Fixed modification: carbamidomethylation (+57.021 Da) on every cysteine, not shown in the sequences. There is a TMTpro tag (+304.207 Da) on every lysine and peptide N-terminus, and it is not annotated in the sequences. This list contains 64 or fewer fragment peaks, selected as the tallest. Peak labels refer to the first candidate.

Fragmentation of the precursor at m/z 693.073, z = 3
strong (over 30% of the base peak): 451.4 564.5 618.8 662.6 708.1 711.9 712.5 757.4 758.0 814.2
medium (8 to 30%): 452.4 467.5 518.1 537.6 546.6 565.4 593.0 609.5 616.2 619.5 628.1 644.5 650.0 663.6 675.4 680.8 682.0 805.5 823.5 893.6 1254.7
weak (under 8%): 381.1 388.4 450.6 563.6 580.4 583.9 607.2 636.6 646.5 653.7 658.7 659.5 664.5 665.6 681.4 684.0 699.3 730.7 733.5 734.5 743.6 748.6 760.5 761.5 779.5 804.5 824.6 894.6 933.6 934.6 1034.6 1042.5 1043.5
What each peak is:
* 451.4 = y1 +K
* 564.5 = y2 +L
* 823.5 = y4 +CV
* 593.0 = y7++ +PTY
* 650.0 = y8++ +N
* 779.5 = b4
* 893.6 = b5 +N
* 546.6 = b7++ +PT
* 1254.7 = b8 +Y
* 628.1 = b8++
* 708.1 = b9++ +C
* 757.4 = b10++ +V
* 814.2 = b11++ +L
* 646.5 = y3-NH3
* 537.6 = b7-H2O++
* 618.8 = b8-H2O++
* 452.4 = y1 iso1
* 565.4 = y2 iso1
* 824.6 = y4 iso1
* 894.6 = b5 iso1
Candidate: LLTFNPTYCVLK (prob. 0.99)
Calculated monoisotopic mass: 2076.1939 Da; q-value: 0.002; Protein: Ubiquitin conjugation factor E4 A (Ube4a, Q6P7A2); Location: 457-468; Protein's organism: Rattus norvegicus; Neutral mass: 2076.197 Da; Order taken from the database: L1-F4, P6-T7

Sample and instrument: Sample origin: Rattus norvegicus. Sample conditions: material: neurointermediate lobe of pituitary; strain: Sprague Dawley; fraction: 12. Digest: trypsin. Acquisition details: instrument Orbitrap Fusion Lumos, fragmentation CID. Fragment m/z values are accurate only to about 0.5.